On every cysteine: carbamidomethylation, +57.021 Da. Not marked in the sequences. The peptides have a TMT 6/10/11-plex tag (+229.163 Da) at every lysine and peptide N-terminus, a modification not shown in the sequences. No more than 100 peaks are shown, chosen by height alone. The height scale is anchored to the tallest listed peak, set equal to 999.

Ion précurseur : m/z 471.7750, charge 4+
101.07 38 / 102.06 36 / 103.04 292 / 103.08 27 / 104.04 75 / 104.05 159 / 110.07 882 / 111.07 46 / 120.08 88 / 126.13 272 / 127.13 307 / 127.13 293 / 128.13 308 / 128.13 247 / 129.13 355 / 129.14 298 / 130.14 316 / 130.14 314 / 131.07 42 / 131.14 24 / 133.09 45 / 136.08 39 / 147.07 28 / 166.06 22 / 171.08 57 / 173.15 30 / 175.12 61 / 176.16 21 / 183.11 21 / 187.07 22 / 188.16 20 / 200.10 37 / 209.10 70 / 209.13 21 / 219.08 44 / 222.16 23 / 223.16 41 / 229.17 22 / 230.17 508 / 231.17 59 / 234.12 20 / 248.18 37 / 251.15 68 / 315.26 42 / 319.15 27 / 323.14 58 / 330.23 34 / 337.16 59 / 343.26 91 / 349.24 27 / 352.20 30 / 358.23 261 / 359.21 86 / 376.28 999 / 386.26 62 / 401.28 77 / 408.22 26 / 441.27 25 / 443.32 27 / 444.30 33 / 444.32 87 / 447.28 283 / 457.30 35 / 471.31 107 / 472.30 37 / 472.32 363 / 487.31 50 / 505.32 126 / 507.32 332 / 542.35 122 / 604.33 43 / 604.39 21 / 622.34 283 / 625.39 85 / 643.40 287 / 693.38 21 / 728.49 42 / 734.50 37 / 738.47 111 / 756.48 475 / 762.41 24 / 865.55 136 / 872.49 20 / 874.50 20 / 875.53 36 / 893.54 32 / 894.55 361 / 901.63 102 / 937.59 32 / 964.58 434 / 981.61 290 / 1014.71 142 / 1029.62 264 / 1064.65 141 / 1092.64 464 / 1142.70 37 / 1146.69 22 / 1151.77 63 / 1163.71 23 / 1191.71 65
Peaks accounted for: 376.28 y1 +K; 507.32 y2 +M; 622.34 y3 +D; 693.38 y4 +A; 358.23 b1 +Q; 542.35 b3 +IA; 643.40 b4 +T; 756.48 b5 +L; 893.54 b6 +H; 447.28 b6++; 964.58 b7 +A; 1092.64 b8 +Q; 1191.71 b9 +V; 604.33 y3-H2O; 625.39 b4-H2O; 738.47 b5-H2O; 875.53 b6-H2O; 330.23 a1; 443.32 a2; 728.49 a5; 865.55 a6; 1064.65 a8; 1163.71 a9; 187.07 int. AD; 200.10 int. AQ; 209.10 int. HA; 223.16 int. LH-CO; 251.15 int. LH; 337.16 int. HAQ; 352.20 int. TLH; 101.07 immonium Q; 104.05 immonium M; 110.07 immonium H; 230.17 whole tag; 126.13 reporter ion; 127.13 reporter ion; 127.13 reporter ion; 128.13 reporter ion; 128.13 reporter ion; 129.13 reporter ion; 129.14 reporter ion; 130.14 reporter ion; 130.14 reporter ion; 131.14 reporter ion; 111.07 immonium H 13C; 231.17 whole tag 13C
Best candidate: QIATLHAQVADMK
Reliability: near certain
Other possibilities: nothing close
Modifications: only the fixed ones
Formula: C77[13C]8H144N20[15N]2O23S
Theoretical neutral mass: 1883.0704 Da
Precursor mass error: +0.2 ppm
Cleavages seen: 11 of 12
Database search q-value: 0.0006
Observed mass: 1883.071 Da

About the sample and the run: Taxon: Homo sapiens. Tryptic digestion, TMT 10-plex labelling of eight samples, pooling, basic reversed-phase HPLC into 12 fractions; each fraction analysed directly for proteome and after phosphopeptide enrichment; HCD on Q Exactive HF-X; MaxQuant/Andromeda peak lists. The protease here was trypsin. The peptides were measured on Q Exactive HF-X. Multiply charged fragments may be listed at their singly charged m/z, since the data were charge-deconvoluted.